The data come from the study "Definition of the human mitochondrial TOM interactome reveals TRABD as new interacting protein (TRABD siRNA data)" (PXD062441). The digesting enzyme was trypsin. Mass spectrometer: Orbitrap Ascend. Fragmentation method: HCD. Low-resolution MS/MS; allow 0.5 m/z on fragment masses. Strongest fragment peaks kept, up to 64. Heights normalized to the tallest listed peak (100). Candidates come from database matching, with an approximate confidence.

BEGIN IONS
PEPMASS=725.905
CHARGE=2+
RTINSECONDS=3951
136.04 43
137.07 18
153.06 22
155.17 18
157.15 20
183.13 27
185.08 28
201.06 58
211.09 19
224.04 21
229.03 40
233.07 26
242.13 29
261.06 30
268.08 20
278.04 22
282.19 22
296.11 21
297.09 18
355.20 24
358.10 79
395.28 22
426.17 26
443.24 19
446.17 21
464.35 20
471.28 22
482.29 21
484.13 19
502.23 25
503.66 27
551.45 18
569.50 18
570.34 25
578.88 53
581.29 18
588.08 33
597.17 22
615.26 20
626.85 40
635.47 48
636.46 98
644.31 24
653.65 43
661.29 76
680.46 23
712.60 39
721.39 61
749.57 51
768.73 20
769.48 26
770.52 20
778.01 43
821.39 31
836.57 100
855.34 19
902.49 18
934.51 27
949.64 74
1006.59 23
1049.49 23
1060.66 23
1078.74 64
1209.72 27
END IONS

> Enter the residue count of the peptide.
The peptide is 14 residues long.

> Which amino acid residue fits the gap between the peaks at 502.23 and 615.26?
The observed gap, 113.03, agrees with the residue mass of leucine or isoleucine (L/I), 113.08.

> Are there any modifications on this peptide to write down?
Yes, specifically a heavy SILAC label on K14.

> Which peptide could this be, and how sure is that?
GSPMEISLPIALSK[Label:13C(6)15N(2)] (prob. 99%)

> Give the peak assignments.
155.17 = y1 | 426.17 = y4 | 636.46 = y6 | 749.57 = y7 | 836.57 = y8 | 949.64 = y9 | 1078.74 = y10 | 502.23 = b5 | 615.26 = b6 | 1060.66 = y10-H2O | 224.04 = b3-H2O | 484.13 = b5-H2O | 242.13 = b3 or y2 | 355.20 = b4-H2O or y3 | 1209.72 = y11 or b12

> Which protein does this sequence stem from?
Leukotriene A-4 hydrolase (LTA4H, P09960), residues 84 to 97.

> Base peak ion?
m/z 836.57 is identified as y8, representing the last 8 residues (SLPIALSK), charge 1+.

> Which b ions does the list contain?
b5 and b6.

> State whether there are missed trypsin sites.
Missed sites: 0.